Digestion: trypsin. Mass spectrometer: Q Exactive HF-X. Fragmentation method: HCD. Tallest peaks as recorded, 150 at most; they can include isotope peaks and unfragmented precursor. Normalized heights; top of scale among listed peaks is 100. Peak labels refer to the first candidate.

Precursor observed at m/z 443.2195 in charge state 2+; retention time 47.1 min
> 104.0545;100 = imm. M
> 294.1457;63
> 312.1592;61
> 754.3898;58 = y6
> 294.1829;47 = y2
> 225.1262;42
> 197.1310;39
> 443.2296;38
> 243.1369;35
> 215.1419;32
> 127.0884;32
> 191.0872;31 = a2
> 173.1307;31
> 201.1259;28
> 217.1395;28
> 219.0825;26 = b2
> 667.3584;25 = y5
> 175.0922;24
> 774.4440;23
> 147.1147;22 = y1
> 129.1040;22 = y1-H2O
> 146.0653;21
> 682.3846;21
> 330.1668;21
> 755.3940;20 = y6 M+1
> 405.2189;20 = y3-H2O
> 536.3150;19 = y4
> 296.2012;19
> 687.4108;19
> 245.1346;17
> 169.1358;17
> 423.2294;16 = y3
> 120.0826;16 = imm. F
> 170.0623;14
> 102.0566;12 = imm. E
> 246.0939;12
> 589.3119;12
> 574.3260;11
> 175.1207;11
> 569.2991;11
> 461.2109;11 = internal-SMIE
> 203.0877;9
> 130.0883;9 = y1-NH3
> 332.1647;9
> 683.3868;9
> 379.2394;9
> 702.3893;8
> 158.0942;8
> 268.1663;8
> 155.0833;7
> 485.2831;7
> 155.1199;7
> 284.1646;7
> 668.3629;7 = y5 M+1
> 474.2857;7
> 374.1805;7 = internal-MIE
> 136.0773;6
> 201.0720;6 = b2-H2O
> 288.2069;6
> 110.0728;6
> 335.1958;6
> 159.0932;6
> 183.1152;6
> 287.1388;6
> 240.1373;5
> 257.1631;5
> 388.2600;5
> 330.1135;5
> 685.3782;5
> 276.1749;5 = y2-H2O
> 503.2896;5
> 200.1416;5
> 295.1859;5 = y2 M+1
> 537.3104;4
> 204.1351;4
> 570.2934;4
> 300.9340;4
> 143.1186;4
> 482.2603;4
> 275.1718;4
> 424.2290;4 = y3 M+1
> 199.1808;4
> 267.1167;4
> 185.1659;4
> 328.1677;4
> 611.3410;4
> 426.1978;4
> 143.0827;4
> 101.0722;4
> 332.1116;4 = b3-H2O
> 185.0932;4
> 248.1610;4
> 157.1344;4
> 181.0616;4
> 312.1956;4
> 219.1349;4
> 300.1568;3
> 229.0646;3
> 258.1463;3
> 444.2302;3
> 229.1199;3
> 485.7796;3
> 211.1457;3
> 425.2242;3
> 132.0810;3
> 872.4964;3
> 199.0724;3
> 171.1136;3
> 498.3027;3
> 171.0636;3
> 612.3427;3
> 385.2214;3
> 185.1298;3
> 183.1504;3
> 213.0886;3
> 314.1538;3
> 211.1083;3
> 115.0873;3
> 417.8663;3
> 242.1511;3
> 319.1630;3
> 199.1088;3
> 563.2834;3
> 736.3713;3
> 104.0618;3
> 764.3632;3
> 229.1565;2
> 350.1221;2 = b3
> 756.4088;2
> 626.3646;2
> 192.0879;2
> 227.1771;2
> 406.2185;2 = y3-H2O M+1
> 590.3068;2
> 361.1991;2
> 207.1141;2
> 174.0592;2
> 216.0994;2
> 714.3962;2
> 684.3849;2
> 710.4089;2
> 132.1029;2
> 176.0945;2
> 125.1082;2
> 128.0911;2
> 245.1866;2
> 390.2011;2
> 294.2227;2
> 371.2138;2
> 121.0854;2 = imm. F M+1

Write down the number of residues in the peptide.
Peptide length = 7 residues.

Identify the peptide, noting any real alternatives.
MSMIEFK
Confidence in the match: 99%
Close rivals: -

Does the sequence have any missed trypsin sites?
There are none.